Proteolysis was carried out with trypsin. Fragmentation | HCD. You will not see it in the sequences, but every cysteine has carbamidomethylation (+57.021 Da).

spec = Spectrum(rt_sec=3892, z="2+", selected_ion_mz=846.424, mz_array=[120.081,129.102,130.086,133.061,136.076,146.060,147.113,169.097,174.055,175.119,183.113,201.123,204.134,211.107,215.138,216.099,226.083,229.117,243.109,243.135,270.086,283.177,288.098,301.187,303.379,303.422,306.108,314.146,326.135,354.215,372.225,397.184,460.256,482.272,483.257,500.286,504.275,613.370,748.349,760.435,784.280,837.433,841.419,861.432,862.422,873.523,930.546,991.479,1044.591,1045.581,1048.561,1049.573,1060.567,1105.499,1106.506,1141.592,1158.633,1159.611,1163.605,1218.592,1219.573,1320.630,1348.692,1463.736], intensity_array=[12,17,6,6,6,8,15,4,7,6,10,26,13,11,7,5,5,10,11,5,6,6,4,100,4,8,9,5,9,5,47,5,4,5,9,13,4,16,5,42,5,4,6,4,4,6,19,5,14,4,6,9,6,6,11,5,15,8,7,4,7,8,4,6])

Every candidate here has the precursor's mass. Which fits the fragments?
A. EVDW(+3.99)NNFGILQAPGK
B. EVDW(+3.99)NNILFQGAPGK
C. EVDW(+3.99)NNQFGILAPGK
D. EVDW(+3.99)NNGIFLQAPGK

D, sequence EVDW(+3.99)NNGIFLQAPGK. Matched b and y fragment ions: 13 for A, 11 for B, 11 for C and 15 for D.

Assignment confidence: fairly confident
Fragment ions: 301.187 = y3; 372.225 = y4; 760.435 = y7; 201.123 = a2; 930.546 = y9; 129.102 = y1-H2O; 613.370 = y6; 147.113 = y1; 1158.633 = y11; 1044.591 = y10; 500.286 = y5; 204.134 = y2; 120.081 = imm. F; 211.107 = b2-H2O; 229.117 = b2; 306.108 = internal DW(+3.99); 326.135 = b3-H2O; 483.257 = y5-NH3; 1320.630 = b11; 283.177 = y3-H2O; 873.523 = y8; 1463.736 = y13; 130.086 = y1-NH3; 354.215 = y4-H2O; 1141.592 = y11-NH3; 1348.692 = y12; 460.256 = internal FLQA; 169.097 = internal AP; 837.433 = parent-H2O++